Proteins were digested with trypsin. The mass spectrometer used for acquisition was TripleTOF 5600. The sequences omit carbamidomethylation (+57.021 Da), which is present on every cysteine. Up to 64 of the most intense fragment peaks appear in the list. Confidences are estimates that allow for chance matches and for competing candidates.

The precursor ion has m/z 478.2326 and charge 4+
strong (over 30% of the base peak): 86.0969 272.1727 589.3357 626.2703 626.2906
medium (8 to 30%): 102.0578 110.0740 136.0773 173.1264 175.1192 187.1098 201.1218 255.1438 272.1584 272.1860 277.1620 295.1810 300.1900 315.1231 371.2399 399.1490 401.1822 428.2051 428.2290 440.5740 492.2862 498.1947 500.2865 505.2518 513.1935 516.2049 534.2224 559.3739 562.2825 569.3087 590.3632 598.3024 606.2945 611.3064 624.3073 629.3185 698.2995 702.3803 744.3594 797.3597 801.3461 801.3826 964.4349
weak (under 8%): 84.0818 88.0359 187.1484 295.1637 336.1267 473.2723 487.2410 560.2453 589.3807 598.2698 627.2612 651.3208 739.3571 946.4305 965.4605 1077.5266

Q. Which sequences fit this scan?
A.
1. EGPYSISVLYGDEEVPR: 99%

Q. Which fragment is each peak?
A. y1 +R at 175.1192; y2 +P at 272.1727; y3 +V at 371.2399; y4 +E at 500.2865; y5 +E at 629.3185; y6 +D at 744.3594; y7 +G at 801.3826; y8 +Y at 964.4349; y9 +L at 1077.5266; b5 at 534.2224; y2-NH3 at 255.1438; y5-H2O at 611.3064; y8-H2O at 946.4305; b5-H2O at 516.2049; imm(L/I) at 86.0969; imm(Y) at 136.0773

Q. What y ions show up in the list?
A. y1, y2, y3, y4, y5, y6, y7, y8 and y9.

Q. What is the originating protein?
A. Filamin-A (FLNA, P21333), residues 1516 to 1532.

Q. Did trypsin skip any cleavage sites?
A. Count: 0.

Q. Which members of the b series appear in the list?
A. b5.